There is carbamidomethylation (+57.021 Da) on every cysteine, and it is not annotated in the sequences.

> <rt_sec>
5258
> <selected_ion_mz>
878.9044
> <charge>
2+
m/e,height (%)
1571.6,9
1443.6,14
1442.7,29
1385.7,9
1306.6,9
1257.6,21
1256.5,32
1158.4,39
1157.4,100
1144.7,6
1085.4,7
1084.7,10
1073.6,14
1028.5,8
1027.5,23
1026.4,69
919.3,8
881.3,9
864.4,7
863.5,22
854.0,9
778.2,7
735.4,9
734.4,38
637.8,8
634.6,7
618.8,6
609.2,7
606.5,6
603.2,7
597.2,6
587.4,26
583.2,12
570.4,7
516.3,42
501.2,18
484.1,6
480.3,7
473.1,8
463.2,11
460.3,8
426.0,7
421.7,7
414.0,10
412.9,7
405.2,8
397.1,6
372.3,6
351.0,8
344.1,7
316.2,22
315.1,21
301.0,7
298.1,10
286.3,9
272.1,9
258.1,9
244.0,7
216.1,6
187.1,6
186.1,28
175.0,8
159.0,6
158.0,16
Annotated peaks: 175.0 y_1 | 516.3 y_4 | 587.4 y_5 | 734.4 y_6 | 863.5 y_7 | 1026.4 y_8 | 1157.4 y_9 | 1256.5 y_10 | 1385.7 y_11 | 1442.7 y_12 | 1571.6 y_13 | 186.1 b_2 | 315.1 b_3 | 372.3 b_4 | 501.2 b_5 | 298.1 b_3-NH3 | 484.1 b_5-NH3 | 583.2 b_6-NH3 | 344.1 a_4 | 473.1 a_5 | 158.0 a_2 or y_1-NH3 | 735.4 y_6 iso1 | 864.4 y_7 iso1 | 1027.5 y_8 iso1 | 1158.4 y_9 iso1 | 1257.6 y_10 iso1 | 1443.6 y_12 iso1
Matches:
1. NAEGEVMYEFAPIMR (0.99)
Elemental formula: C77H117N19O24S2
Protein: Copper amine oxidase-like N-terminal domain-containing protein (HMPREF0389_01643, D6GU53)
Position in protein: 385-399
Taxon: Filifactor alocis
Measured neutral mass: 1755.794 Da

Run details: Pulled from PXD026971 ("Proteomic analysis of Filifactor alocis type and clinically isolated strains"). The sample was sourced from Filifactor alocis. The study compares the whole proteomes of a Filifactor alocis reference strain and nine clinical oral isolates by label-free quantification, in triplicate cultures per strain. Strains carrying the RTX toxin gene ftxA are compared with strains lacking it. Sample conditions: material: cells; medium: fastidious anaerobe agar; time: 3 days; extract: tryptic digest (PreOmics iST). The proteins underwent trypsin digestion. Instrument = Orbitrap Fusion; fragmentation = HCD. Fragment tolerance: 0.5 m/z.